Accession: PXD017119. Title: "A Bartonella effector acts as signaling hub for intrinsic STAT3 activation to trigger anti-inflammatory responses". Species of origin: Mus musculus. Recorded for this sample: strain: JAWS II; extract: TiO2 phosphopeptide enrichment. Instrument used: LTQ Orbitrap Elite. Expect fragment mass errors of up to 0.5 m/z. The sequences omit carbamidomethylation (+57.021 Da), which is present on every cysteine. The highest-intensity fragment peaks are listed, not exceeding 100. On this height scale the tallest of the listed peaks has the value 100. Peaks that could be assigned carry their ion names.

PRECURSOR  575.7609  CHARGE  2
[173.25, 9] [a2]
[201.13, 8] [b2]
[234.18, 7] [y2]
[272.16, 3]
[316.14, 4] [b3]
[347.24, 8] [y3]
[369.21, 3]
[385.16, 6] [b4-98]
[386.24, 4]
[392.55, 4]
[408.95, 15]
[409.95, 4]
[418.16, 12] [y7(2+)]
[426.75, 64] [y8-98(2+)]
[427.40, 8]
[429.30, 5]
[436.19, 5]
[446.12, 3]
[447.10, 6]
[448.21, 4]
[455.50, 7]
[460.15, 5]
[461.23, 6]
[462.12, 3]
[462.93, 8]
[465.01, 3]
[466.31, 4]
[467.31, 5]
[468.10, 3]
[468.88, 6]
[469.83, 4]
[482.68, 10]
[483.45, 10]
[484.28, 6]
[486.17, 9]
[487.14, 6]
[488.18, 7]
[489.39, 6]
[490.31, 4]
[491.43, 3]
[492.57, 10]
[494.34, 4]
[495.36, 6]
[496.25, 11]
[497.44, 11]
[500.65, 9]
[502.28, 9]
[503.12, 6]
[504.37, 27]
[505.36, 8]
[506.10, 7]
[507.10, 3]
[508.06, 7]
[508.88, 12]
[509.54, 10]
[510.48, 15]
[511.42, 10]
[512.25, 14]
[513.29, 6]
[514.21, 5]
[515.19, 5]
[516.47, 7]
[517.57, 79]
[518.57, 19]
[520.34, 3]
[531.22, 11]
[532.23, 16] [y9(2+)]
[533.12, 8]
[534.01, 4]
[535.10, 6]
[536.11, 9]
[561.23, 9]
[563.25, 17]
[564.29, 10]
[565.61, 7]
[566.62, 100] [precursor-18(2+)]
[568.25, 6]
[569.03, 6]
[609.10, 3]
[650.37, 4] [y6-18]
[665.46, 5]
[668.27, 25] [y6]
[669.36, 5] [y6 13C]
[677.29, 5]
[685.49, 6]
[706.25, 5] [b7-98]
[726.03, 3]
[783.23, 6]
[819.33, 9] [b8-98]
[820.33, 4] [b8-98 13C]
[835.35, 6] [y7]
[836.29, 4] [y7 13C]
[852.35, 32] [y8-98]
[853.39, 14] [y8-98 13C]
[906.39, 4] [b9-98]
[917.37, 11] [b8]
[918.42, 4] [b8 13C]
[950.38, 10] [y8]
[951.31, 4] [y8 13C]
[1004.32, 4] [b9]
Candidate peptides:
  SLDS[Phospho]PSHISK (confident, 99%)
PTMs: phosphorylation on S4 | Molecular formula: C45H76N13O20P | Monoisotopic mass: 1149.5067 Da | Error: +0.5 ppm | Intensity explained: 39% | Bond coverage: 7 of 9 | Measured neutral mass: 1149.507 Da